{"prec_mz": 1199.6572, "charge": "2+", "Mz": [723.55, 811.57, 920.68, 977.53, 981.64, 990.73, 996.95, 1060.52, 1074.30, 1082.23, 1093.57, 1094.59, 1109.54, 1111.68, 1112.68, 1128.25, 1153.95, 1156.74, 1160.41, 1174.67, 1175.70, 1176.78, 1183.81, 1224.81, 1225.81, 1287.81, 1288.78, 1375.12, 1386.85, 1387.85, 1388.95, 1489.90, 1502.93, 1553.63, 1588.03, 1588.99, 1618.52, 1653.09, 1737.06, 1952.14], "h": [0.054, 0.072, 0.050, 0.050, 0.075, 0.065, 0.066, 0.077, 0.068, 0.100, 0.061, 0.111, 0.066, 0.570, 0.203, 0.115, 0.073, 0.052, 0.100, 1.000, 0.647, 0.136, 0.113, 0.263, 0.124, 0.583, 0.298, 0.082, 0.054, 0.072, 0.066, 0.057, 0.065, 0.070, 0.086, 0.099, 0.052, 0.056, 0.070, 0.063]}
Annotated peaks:
990.73	y10
1174.67	y12 +PS
1287.81	y13 +L
1386.85	y14 +V
1588.03	y16 +SN
811.57	b7
1111.68	b10 +SNV
1224.81	b11 +L
1737.06	b17
1156.74	y12-H2O
1094.59	b10-NH3
1112.68	b10 iso1
1175.70	y12 iso1
1225.81	b11 iso1
1288.78	y13 iso1
1588.99	y16 iso1
ID: LVIEQEVSNVLPSASAVDVITSK
Reliability: 90%
PTMs: none; Mass error: -0.2 ppm; Backbone bonds with an ion: 6 of 22; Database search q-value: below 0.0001; Order not fixed by the main ion series: L1-V7, S8-N9, P12-S13, A14-V17, D18-K23

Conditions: Organisms in this study: Bathymodiolus thermophilus and Bathymodiolus azoricus. The digesting enzyme was trypsin. Fragment m/z values are accurate only to about 0.5.